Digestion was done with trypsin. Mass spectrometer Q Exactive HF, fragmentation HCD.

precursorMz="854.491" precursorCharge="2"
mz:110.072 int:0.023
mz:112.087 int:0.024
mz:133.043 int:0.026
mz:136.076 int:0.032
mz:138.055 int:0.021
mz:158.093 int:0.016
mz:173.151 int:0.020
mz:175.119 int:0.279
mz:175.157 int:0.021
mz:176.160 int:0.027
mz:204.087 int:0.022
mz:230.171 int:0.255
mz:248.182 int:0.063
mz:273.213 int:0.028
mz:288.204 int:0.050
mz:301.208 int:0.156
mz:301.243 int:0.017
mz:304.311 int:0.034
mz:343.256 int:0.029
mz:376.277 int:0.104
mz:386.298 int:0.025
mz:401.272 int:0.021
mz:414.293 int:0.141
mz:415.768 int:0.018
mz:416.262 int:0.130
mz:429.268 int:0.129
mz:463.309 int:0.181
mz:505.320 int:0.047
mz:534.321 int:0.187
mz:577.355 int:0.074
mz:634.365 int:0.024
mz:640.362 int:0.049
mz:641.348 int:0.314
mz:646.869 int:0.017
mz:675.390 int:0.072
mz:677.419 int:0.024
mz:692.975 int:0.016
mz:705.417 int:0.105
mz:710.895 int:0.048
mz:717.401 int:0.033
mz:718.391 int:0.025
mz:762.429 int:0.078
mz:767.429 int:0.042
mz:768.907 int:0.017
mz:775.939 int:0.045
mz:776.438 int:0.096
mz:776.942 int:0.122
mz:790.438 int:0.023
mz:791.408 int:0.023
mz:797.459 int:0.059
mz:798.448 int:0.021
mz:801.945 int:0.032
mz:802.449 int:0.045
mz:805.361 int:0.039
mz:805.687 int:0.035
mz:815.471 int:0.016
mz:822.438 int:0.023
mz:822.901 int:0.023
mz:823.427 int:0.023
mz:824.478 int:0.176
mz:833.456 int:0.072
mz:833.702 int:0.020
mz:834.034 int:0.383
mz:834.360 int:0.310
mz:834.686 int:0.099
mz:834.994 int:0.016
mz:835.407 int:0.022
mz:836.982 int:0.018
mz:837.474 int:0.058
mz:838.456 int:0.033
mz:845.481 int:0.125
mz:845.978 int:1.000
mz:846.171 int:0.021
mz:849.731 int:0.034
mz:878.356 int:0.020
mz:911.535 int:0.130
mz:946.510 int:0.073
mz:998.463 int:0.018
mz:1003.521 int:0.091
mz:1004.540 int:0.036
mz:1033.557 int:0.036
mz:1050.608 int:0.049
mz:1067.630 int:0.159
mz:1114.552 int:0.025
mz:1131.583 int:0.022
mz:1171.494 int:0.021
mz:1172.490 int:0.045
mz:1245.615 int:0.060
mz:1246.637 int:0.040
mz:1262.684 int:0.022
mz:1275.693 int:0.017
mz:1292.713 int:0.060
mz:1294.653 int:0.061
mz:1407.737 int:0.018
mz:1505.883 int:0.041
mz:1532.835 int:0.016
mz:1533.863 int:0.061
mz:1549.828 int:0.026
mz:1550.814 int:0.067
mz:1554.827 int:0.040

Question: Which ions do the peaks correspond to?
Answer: immonium R-NH3 at 112.087, y1-NH3 at 158.093, y1 at 175.119, tag ion at 230.171, a1 at 273.213, y2 at 288.204, b1 at 301.208, a2 at 401.272, y3 at 416.262, b2 at 429.268, y9++ at 534.321, y11++ at 640.362, b4 at 641.348, b10++ at 646.869, b11++ at 710.895, b12++ at 767.429, b5 at 797.459, parent-H2O++ at 845.481, parent-NH3++ at 845.978, y8 at 911.535, b8-NH3 at 1033.557, y9 at 1067.630, y11-NH3 at 1262.684, b10-NH3 at 1275.693, b10 at 1292.713, b12 at 1533.863

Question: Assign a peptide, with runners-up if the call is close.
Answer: (tmt)-AQPDRPVGLEQLR
Assignment confidence: high
Another precursor seems to contribute: (tmt)-AIYQGPSSPDK(tmt)S, charge 2, m/z 854.47; its peaks: b2 at 414.293, y2 at 463.309, b3 at 577.355, y4 at 675.390, b4 at 705.417, y7 at 946.510, y9 at 1131.583, y10 at 1294.653, y11 at 1407.737